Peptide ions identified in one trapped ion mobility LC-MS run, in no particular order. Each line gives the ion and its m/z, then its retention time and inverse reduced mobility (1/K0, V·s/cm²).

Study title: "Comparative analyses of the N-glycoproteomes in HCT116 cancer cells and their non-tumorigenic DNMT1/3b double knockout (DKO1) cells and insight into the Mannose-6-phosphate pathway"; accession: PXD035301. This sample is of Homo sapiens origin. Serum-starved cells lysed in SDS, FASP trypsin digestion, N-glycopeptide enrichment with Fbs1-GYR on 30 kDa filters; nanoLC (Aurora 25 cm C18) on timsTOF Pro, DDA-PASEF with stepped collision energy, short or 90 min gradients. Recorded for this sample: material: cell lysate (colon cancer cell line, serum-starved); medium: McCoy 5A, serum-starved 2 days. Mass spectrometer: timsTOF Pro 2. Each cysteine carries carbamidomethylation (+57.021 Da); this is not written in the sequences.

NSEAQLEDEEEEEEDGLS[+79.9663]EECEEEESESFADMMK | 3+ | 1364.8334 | 81.0 min | 1.137
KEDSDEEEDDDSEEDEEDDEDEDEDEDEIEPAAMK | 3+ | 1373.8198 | 45.7 min | 1.100
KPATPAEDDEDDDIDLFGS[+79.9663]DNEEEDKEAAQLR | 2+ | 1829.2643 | 61.9 min | 1.481
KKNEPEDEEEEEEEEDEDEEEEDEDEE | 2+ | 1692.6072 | 29.6 min | 1.370
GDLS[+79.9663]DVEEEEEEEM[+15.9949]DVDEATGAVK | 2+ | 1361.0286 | 68.4 min | 1.256
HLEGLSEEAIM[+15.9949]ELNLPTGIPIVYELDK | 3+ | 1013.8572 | 96.8 min | 1.026
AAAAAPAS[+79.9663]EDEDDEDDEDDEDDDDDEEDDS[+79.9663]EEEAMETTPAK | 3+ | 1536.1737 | 55.4 min | 1.164
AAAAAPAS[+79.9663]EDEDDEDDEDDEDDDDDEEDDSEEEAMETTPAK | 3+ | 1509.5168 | 50.7 min | 1.161
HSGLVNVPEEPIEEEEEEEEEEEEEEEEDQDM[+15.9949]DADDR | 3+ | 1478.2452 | 64.9 min | 1.160
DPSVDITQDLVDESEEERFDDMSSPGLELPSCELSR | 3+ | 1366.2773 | 93.0 min | 1.158
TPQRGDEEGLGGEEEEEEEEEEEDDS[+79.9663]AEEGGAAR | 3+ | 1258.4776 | 39.4 min | 1.062
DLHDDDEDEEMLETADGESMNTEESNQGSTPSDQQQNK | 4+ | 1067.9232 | 53.9 min | 0.930
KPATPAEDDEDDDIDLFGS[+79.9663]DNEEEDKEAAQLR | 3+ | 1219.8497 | 61.9 min | 1.095
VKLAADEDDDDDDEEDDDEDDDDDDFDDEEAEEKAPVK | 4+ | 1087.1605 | 47.6 min | 0.906
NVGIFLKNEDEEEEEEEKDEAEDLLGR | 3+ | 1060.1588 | 69.4 min | 1.080
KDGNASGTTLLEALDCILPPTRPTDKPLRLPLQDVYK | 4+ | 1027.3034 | 91.6 min | 1.014
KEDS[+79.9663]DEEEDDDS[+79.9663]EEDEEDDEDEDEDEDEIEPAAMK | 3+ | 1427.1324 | 56.3 min | 1.101